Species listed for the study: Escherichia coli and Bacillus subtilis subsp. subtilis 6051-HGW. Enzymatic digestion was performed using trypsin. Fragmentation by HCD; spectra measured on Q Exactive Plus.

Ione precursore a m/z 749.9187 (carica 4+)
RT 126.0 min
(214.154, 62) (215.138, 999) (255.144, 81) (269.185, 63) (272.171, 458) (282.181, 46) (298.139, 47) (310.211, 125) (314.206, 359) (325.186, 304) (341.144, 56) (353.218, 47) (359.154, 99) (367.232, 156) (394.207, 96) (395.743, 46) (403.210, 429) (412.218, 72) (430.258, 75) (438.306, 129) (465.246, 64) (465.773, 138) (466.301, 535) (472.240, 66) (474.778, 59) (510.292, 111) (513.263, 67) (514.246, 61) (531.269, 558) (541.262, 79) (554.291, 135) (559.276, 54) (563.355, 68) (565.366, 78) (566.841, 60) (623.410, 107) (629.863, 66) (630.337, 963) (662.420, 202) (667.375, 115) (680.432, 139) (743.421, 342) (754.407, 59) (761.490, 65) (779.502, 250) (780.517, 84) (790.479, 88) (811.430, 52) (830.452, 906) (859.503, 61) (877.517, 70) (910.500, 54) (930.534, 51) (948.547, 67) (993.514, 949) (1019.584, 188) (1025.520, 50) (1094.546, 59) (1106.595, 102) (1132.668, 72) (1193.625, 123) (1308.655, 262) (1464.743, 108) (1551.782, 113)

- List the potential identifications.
  - TLVPVLGVPVQSAALSGVDSLYSIVQMPR 99%

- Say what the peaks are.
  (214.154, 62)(unknown) (215.138, 999)(b2) (255.144, 81)(y2-NH3) (269.185, 63)(unknown) (272.171, 458)(y2) (282.181, 46)(unknown) (298.139, 47)(unknown) (310.211, 125)(int. LVP) (314.206, 359)(b3) (325.186, 304)(int. PVQ) (341.144, 56)(unknown) (353.218, 47)(int. GVPV) (359.154, 99)(int. SGVD) (367.232, 156)(int. PVLG) (394.207, 96)(unknown) (395.743, 46)(unknown) (403.210, 429)(y3) (412.218, 72)(int. PVQS) (430.258, 75)(unknown) (438.306, 129)(unknown) (465.246, 64)(unknown) (465.773, 138)(unknown) (466.301, 535)(int. PVLGV) (472.240, 66)(unknown) (474.778, 59)(unknown) (510.292, 111)(unknown) (513.263, 67)(unknown) (514.246, 61)(y4-NH3) (531.269, 558)(y4) (541.262, 79)(unknown) (554.291, 135)(int. PVQSAA) (559.276, 54)(unknown) (563.355, 68)(int. PVLGVP) (565.366, 78)(unknown) (566.841, 60)(unknown) (623.410, 107)(b6) (629.863, 66)(unknown) (630.337, 963)(y5) (662.420, 202)(b7-H2O) (667.375, 115)(unknown) (680.432, 139)(b7) (743.421, 342)(y6) (754.407, 59)(unknown) (761.490, 65)(b8-H2O) (779.502, 250)(b8) (780.517, 84)(unknown) (790.479, 88)(unknown) (811.430, 52)(unknown) (830.452, 906)(y7) (859.503, 61)(unknown) (877.517, 70)(unknown) (910.500, 54)(unknown) (930.534, 51)(unknown) (948.547, 67)(unknown) (993.514, 949)(y8) (1019.584, 188)(unknown) (1025.520, 50)(unknown) (1094.546, 59)(unknown) (1106.595, 102)(y9) (1132.668, 72)(unknown) (1193.625, 123)(y10) (1308.655, 262)(y11) (1464.743, 108)(y13) (1551.782, 113)(y14)

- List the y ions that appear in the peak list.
  y2, y3, y4, y5, y6, y7, y8, y9, y10, y11, y13 and y14.